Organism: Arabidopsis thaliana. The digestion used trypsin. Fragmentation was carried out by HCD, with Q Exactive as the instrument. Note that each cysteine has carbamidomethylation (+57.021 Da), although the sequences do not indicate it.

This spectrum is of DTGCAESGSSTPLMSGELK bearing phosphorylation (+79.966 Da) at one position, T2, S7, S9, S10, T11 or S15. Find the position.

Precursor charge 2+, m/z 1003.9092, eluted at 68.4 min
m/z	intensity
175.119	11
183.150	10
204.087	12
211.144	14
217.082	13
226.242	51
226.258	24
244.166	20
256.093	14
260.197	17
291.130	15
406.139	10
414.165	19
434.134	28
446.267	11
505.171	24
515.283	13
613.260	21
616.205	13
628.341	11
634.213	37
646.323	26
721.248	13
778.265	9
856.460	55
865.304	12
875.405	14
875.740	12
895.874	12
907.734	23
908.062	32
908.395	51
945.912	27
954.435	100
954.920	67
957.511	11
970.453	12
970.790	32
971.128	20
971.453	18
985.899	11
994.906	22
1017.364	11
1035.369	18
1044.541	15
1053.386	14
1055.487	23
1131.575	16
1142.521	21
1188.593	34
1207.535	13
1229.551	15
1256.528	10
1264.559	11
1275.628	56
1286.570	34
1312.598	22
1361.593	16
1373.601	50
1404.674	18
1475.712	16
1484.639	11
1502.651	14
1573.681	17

Take y5 at 613.260, y8 at 954.435 and b11 at 1053.386: this evidence fits S15 and not T11. The ions y5 at 613.260, y8 at 954.435 and y9 at 1055.487 fit S15 and not S10. Checked against y8 at 954.435, y9 at 1055.487 and y10 at 1142.521: S15 fits, no fit for S9. Site assignment: S15 (DTGCAESGSSTPLMS(+79.97)GELK).

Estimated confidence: near certain, 99%
Annotated peaks: 183.150: internal-PL-28, 211.144: internal-PL, 217.082: b2, 256.093: b3-18, 260.197: y2, 406.139: a4, 434.134: b4, 446.267: y4, 505.171: b5, 515.283: y5-98, 613.260: y5, 616.205: b6-18, 634.213: b6, 646.323: y6-98, 721.248: b7, 778.265: b8, 856.460: y8-98, 865.304: b9, 895.874: y17^2+, 954.435: y8, 954.920: p-98^2+, 957.511: y9-98, 994.906: p-18^2+, 1035.369: b11-18, 1044.541: y10-98, 1053.386: b11, 1055.487: y9, 1131.575: y11-98, 1142.521: y10, 1188.593: y12-98, 1229.551: y11, 1275.628: y13-98, 1286.570: y12, 1373.601: y13, 1404.674: y14-98, 1475.712: y15-98, 1484.639: y14-18, 1502.651: y14, 1573.681: y15